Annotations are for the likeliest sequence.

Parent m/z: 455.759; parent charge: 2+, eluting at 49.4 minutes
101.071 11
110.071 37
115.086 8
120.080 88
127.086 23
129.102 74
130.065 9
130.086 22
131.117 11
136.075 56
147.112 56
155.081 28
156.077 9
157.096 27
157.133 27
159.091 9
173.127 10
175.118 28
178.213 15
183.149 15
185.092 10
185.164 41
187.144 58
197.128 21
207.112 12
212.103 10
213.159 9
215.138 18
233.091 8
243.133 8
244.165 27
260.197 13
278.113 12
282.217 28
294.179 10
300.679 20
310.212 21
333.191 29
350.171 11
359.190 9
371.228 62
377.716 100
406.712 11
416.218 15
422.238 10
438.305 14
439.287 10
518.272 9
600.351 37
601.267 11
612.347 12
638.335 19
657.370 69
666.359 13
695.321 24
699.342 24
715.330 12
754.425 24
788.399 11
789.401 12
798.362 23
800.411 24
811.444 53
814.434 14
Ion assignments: a2 = 129.102, y1-NH3 = 130.086, y1 = 147.112, b2 = 157.096, imm(W) = 159.091, internal GPG = 212.103, y5++ = 300.679, y2 = 333.191, y7++ = 377.716, internal PGPGI = 422.238, y5 = 600.351, y6 = 657.370, y7 = 754.425, y8 = 811.444
Potential peptides: {"VGPGPGIWK": 0.99}
Elemental formula: C44H67N11O10; Theoretical neutral mass: 909.5072 Da; From protein: KICSTOR complex protein SZT2 (SZT2, Q5T011); Taxon: Homo sapiens; Observed mass: 909.503 Da

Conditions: The biological material was derived from Homo sapiens. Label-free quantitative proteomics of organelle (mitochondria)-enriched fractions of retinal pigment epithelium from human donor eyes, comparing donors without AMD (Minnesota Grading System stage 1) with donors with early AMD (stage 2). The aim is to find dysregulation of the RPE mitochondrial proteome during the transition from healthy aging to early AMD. The sample: material: retinal pigment epithelium, organelle-enriched fraction; clinical group: no AMD (Minnesota Grading System stage 1). Digestion enzyme: trypsin. These spectra were measured on Orbitrap Fusion Lumos.